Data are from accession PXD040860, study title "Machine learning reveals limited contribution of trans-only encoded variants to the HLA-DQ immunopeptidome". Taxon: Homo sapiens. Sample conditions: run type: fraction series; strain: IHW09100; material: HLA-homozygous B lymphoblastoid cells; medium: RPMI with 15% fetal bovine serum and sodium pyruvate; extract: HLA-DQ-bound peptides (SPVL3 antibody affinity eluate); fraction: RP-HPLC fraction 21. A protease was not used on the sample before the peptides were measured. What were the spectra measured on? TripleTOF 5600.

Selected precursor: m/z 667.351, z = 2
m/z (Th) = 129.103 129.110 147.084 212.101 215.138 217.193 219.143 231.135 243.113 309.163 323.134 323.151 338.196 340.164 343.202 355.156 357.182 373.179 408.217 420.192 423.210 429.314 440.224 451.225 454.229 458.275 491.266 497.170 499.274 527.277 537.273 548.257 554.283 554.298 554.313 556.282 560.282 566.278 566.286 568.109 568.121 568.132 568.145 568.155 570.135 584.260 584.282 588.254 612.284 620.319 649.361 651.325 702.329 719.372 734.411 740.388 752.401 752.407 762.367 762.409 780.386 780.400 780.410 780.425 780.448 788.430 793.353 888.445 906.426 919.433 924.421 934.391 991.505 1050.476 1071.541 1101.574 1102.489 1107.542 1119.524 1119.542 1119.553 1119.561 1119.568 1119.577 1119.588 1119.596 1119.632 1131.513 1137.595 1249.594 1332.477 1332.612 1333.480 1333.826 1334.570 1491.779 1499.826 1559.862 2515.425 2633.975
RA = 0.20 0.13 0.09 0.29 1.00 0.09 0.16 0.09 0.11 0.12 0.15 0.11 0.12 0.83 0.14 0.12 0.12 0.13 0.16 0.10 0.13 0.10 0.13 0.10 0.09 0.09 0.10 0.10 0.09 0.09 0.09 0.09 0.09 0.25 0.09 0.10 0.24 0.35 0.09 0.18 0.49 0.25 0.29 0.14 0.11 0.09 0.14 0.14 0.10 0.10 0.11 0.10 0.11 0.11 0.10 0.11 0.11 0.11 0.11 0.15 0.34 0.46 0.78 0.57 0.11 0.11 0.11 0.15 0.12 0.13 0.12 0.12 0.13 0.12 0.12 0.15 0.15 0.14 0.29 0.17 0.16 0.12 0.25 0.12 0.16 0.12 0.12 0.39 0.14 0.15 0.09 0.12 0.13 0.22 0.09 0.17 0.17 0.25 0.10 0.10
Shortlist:
1) GPGPAGFPVPNQPV (very likely)
PTMs: none
Formula: C62H92N16O17
Cleavages seen: 6 of 13
Protein's organism: Homo sapiens
Neutral mass: 1332.687 Da
Order taken from the database: G1-G3, A5-F7, P8-V9, P10-N11, P13-V14
Marked peaks:
  215.138 y2
  340.164 PNQ internal
  780.400 b9
  566.278 b7-H2O
  212.101 b3
  554.298 y5
  1102.489 b12-NH3
  1101.574 b12-H2O
  762.409 b9-H2O
  343.202 y3
  584.282 b7
  991.505 b11
  440.224 y4-NH3
  1119.561 b12
  309.163 b4
  752.407 a9
  556.282 a7
  537.273 y5-NH3